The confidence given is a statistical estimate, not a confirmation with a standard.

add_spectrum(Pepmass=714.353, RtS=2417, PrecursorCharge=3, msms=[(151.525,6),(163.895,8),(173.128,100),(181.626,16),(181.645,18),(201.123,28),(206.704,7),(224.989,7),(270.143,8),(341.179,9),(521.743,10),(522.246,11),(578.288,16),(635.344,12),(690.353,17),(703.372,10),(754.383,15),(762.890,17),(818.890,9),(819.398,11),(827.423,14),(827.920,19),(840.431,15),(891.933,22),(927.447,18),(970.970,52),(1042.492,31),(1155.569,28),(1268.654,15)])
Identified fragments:
ion	m/z
y6+	703.372
y7+ +H	840.431
y9+ +SD	1042.492
y9++	521.743
y10+ +L	1155.569
y10++	578.288
y11+ +L	1268.654
y13++ +QQ	762.890
y14++ +E	827.423
y15++ +E	891.933
y16++ +A	927.447
y17++ +S	970.970
b2+ +SL	201.123
y12-NH3++	690.353
y13-NH3++	754.383
y14-NH3++	818.890
b3-H2O+	270.143
b4-H2O+	341.179
a2+	173.128
y9++ 13C	522.246
y14-NH3++ 13C	819.398
y14++ 13C	827.920
Proposed peptide: SLSAEEQQLLSDHAELSRQ
Probability correct: 99%
Modified residues: none
Theoretical neutral mass: 2140.0396 Da
Share of listed intensity explained: 87%
Bonds covered: 10 of 18
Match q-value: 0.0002
From protein: Protein MAM3 (MAM3, Q12296)
Location: 536-554
Organism: Saccharomyces cerevisiae
Observed mass: 2140.037 Da
Cleavage: one end was not made by the enzyme
Stretches of unproven order: S1-L2, S11-D12, A14-Q19

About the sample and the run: Organism of origin: Saccharomyces cerevisiae. Recorded for this sample: strain: BY4741; material: isolated vacuoles; genotype: vps35 deletion; time: stationary phase. Proteins were subjected to digestion with trypsin. How were the spectra acquired? On Orbitrap Eclipse, using HCD.